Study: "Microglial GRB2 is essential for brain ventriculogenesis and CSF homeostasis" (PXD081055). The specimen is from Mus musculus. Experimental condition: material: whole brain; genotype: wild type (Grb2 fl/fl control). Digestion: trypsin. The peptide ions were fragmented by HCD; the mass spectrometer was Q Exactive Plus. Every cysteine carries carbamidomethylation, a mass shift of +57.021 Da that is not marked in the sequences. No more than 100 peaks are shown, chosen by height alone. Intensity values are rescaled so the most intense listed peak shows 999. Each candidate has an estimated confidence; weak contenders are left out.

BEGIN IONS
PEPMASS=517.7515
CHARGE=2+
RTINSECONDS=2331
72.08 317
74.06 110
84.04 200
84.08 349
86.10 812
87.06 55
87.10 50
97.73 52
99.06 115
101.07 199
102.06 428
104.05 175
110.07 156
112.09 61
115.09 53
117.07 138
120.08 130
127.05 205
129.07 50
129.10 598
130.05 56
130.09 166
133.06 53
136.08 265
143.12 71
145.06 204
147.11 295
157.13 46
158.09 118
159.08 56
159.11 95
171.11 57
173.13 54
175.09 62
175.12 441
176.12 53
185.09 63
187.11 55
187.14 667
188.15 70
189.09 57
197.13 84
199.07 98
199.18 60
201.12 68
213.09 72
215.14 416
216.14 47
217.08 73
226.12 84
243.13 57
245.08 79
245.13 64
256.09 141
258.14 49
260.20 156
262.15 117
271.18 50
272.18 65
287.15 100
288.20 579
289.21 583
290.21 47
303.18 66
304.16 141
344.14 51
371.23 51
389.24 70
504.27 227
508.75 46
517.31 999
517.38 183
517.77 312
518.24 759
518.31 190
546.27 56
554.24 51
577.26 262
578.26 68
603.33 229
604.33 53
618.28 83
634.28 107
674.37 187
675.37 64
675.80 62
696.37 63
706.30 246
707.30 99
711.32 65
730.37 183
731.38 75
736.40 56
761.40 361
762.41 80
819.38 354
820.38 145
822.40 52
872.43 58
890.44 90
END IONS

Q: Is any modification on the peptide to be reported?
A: Nope.

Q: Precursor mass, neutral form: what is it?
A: Result 1033.488 Da; calc: (m/z − 1.00728) × 2.

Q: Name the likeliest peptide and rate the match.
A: GSESAVDELK
Est. probability: 0.99

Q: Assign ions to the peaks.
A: [(72.08, "immonium V"), (84.04, "immonium E-H2O"), (84.08, "immonium K-NH3"), (86.10, "immonium L/I"), (87.10, "immonium L/I isotope"), (102.06, "immonium E"), (117.07, "a2"), (127.05, "b2-H2O"), (129.10, "y1-H2O"), (130.09, "y1-NH3"), (145.06, "b2"), (147.11, "y1"), (256.09, "b3-H2O"), (258.14, "int(SAV)"), (260.20, "y2"), (344.14, "int(VDE)"), (371.23, "y3-H2O"), (389.24, "y3"), (504.27, "y4"), (508.75, "prec-H2O 2+"), (603.33, "y5"), (604.33, "y5 isotope"), (674.37, "y6"), (675.37, "y6 isotope"), (761.40, "y7"), (762.41, "y7 isotope"), (872.43, "y8-H2O"), (890.44, "y8")]

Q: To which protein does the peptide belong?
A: Shootin-1 (Shtn1, Q8K2Q9), residues 441 to 450.